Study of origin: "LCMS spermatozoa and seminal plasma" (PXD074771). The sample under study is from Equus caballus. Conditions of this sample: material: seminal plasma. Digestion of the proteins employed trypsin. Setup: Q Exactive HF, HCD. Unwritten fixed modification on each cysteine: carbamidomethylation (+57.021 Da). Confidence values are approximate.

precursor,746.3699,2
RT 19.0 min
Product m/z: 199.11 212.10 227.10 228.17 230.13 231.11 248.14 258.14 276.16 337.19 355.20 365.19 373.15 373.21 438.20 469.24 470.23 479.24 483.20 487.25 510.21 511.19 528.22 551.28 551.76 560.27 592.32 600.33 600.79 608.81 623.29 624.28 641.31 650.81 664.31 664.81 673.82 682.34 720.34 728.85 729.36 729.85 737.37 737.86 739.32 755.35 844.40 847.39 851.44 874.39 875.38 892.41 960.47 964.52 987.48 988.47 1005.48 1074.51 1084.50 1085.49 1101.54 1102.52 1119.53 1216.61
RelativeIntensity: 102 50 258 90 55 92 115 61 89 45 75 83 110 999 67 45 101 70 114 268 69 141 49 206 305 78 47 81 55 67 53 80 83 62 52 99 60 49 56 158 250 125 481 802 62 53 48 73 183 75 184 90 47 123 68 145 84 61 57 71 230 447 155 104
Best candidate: QFDHLNHLNPEK
P(correct): 99%
Elemental formula: C66H98N20O20
Theoretical neutral mass: 1490.7266 Da
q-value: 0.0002
Neutral mass: 1490.725 Da
Residues whose order the peaks leave open: F2-H4, E11-K12
Assignments: {"199.11": "int PE-CO", "212.10": "int NP", "227.10": "int PE", "248.14": "a2", "258.14": "y2-H2O", "276.16": "y2", "355.20": "y3-H2O", "365.19": "int HLN", "373.15": "b3-H2O", "373.21": "y3", "438.20": "b7-NH3^2", "469.24": "y4-H2O", "470.23": "y4-NH3", "479.24": "int NHLN", "487.25": "y4", "510.21": "b4-H2O", "511.19": "b4-NH3", "528.22": "b4", "551.76": "b9-NH3^2", "560.27": "b9^2", "600.33": "y5", "608.81": "b10^2", "623.29": "b5-H2O", "624.28": "b5-NH3", "641.31": "b5", "664.31": "b11-H2O^2", "664.81": "b11-NH3^2", "673.82": "y11-NH3^2", "682.34": "y11^2", "737.37": "parent-H2O^2", "737.86": "parent-NH3^2", "755.35": "b6", "851.44": "y7", "874.39": "b7-H2O", "875.38": "b7-NH3", "892.41": "b7", "964.52": "y8", "987.48": "b8-H2O", "988.47": "b8-NH3", "1005.48": "b8", "1101.54": "b9-H2O", "1102.52": "b9-NH3", "1119.53": "b9"}